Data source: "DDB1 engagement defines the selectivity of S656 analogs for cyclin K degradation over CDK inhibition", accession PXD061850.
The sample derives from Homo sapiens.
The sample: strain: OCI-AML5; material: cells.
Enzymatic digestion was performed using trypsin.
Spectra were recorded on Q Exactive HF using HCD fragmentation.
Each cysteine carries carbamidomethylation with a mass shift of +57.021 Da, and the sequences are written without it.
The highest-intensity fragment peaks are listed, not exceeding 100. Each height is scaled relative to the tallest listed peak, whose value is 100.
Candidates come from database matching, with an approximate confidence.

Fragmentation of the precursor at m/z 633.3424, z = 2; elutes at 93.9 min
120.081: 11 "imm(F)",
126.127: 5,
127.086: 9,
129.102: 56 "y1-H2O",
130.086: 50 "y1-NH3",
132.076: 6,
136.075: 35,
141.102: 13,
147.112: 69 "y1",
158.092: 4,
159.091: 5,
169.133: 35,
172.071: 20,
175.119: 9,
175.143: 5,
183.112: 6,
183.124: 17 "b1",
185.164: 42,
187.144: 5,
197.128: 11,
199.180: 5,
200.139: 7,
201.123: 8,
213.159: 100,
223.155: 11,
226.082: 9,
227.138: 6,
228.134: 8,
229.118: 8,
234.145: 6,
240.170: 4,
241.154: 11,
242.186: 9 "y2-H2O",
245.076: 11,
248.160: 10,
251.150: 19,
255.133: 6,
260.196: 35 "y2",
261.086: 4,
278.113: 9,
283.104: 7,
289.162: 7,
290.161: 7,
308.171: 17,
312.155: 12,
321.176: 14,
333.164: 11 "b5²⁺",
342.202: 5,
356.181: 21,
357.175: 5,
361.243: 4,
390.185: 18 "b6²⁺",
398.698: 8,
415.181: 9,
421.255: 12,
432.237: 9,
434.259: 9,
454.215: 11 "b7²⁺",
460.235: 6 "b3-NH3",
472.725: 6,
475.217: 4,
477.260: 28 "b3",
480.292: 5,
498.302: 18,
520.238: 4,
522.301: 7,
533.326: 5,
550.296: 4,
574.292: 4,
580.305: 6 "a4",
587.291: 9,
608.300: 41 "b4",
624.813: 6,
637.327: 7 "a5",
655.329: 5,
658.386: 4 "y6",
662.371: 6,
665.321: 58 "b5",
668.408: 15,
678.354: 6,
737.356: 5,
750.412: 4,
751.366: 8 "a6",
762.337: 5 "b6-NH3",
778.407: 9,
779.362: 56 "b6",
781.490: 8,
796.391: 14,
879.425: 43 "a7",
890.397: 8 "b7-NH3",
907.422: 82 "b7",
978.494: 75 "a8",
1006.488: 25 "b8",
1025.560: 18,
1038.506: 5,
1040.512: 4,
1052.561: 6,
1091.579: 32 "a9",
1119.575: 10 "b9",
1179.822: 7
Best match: [Delta:H(2)C(2)]-RFFMGNQVLK
Est. probability: 80%
Not ruled out: something else - 20%